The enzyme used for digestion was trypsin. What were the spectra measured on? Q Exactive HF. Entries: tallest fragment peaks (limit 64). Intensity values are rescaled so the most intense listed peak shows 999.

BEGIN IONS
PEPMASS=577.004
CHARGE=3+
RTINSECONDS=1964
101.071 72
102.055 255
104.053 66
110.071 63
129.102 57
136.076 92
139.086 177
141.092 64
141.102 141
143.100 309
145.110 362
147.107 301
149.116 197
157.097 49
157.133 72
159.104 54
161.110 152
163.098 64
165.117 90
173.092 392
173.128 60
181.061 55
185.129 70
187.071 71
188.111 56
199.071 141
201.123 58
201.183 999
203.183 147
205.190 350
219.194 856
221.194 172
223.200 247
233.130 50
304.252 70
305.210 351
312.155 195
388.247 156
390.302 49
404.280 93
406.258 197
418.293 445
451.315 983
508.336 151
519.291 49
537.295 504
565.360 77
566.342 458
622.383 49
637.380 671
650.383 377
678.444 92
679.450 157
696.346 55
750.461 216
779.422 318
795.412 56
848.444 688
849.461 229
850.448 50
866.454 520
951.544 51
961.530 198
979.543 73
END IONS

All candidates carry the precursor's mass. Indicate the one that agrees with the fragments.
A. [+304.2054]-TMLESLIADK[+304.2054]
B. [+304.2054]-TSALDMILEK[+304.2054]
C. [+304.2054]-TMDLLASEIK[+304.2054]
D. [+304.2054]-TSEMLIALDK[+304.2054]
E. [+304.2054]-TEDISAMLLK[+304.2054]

Best fit: A
b and y ions matched: 10 for A, 2 for B, 3 for C, 6 for D and 3 for E.

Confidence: 0.99
Identified fragments: Imm-E at 102.06, Imm-M at 104.05, intact tag at 305.21, b1 at 406.26, y1 at 451.32, b2-H2O at 519.29, b2 at 537.30, y2 at 566.34, a3 at 622.38, y3 at 637.38, b3 at 650.38, y4 at 750.46, b4 at 779.42, b5-H2O at 848.44, b5 at 866.45, a6 at 951.54, b6-H2O at 961.53, b6 at 979.54